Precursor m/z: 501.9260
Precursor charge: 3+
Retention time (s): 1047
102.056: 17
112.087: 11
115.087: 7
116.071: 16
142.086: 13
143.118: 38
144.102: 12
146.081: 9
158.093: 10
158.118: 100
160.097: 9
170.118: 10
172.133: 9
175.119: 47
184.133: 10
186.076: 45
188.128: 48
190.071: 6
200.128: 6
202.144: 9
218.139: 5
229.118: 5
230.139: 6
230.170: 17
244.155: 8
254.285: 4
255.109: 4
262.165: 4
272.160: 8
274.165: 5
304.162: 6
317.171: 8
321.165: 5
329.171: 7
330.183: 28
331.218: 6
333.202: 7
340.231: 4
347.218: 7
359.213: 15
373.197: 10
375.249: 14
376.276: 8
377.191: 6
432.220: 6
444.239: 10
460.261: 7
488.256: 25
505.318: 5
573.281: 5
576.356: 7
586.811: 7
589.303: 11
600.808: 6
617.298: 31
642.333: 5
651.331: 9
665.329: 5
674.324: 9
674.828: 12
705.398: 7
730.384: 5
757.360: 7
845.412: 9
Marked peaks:
ion	m/z
imm E	102.056
imm R-NH3	112.087
y1-NH3	158.093
y1	175.119
intact tag	230.170
y2	304.162
y5^2+	330.183
a1	331.218
b1	359.213
y3	432.220
y7^2+	444.239
a2	460.261
b2	488.256
y9^2+	573.281
a3	589.303
b8^2+	600.808
b3	617.298
y5-NH3	642.333
b9^2+	665.329
b4	730.384
y6-NH3	757.360
b5	845.412
Shortlist:
1. (tmt)-EEELDRAQER, 0.99
PTMs: a TMT 6/10/11-plex tag on the N-terminus; Precursor mass error: +2.2 ppm; Matched intensity: 35%; Bonds covered: 8 of 9; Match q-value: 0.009; Precursor neutral mass: 1502.756 Da; Specificity: one end was not made by the enzyme; Residues the ladder does not order: R6-A7

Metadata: Taxonomy: Mus musculus. Recorded for this sample: strain: C57BL/6 background; material: tibialis anterior muscle; health: mixed: healthy and Duchenne muscular dystrophy models; multiplexed genotypes: wild type, mdx, mdx52 (3 mice each); fraction: IEF fraction 29. Cleavage enzyme: trypsin. MS instrument: Q Exactive | fragmentation: HCD.